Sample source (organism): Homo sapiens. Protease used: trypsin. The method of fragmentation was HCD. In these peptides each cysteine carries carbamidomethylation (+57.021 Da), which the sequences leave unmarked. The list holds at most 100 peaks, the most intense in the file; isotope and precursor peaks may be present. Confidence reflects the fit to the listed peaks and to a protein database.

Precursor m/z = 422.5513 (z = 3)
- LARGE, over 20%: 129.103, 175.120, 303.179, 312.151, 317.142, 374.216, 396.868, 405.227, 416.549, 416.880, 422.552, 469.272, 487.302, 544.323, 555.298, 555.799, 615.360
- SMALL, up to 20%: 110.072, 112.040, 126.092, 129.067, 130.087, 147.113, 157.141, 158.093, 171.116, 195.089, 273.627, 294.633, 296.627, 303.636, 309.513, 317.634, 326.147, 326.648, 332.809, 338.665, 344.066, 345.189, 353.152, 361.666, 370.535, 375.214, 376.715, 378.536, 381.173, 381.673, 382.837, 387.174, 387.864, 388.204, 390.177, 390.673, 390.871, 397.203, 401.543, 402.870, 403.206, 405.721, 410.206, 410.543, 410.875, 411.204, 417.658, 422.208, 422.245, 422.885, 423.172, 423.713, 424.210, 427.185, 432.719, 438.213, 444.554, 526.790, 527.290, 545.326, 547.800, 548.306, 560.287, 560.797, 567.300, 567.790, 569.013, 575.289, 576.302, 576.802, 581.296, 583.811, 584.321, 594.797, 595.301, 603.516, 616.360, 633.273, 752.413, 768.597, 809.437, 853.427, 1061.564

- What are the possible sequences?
  #1 (ac)-NGDKGHAGLAGAR (99%)

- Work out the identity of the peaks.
  imm H at 110.072, a_1 at 129.067, y_1-NH3 at 158.093, internal GL at 171.116, y_1 at 175.120, internal GH at 195.089, y_3 at 303.179, b_6-H2O 2+ at 317.142, b_6-NH3 2+ at 317.634, b_6 2+ at 326.147, b_6 2+ isotope at 326.648, b_7-NH3 2+ at 353.152, b_7 2+ at 361.666, y_12 3+ at 370.535, y_4 at 374.216, y_8 2+ at 376.715, b_8-H2O 2+ at 381.173, b_8-H2O 2+ isotope at 381.673, b_8 2+ at 390.177, y_9 2+ at 405.227, p-H2O 3+ at 416.549, p-NH3 3+ at 416.880, p 3+ at 422.552, p 3+ isotope at 422.885, internal DKGH at 438.213, y_10 2+ at 469.272, y_5 at 487.302, y_11 2+ at 526.790, y_6-NH3 at 527.290, y_6 at 544.323, y_6 isotope at 545.326, y_12 2+ at 555.298, y_12 2+ isotope at 555.799, y_7 at 615.360, y_7 isotope at 616.360, b_6-H2O at 633.273, y_8 at 752.413, y_9 at 809.437